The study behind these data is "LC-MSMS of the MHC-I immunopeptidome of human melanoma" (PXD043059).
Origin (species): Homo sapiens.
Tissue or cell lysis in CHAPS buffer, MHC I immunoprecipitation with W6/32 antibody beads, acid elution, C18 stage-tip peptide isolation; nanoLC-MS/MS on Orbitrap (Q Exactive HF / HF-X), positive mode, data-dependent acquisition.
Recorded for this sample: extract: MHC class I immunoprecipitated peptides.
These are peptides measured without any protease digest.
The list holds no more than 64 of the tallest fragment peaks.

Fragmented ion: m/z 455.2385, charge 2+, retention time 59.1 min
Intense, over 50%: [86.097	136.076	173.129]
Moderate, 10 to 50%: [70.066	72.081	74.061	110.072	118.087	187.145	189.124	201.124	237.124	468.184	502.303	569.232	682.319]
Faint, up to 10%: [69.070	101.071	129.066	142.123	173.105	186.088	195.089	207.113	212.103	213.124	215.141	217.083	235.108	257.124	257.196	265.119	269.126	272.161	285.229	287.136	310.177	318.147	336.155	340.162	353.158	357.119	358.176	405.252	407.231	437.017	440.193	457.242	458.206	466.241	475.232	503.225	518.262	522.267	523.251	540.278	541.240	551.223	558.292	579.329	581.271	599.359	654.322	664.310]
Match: SLAGQTYAV
ID confidence: 99%
Chemical formula: C40H64N10O14
Intensity explained: 63%
Bonds covered: 6 of 8
Observed mass: 908.462 Da
Fragment ions:
  118.087 y1+
  189.124 y2+
  201.124 b2+
  272.161 b3+
  457.242 b5+
  558.292 b6+
  540.278 b6-H2O+
  173.129 a2+
  129.066 internal AG
  186.088 internal GQ
  207.113 internal YA-CO
  235.108 internal YA
  237.124 internal TY-CO
  257.124 internal AGQ
  265.119 internal TY
  269.126 internal GQT-H2O
  287.136 internal GQT
  318.147 internal TYA-H2O
  336.155 internal TYA
  358.176 internal AGQT
  72.081 Imm-V
  74.061 Imm-T
  86.097 Imm-L/I
  101.071 Imm-Q
  136.076 Imm-Y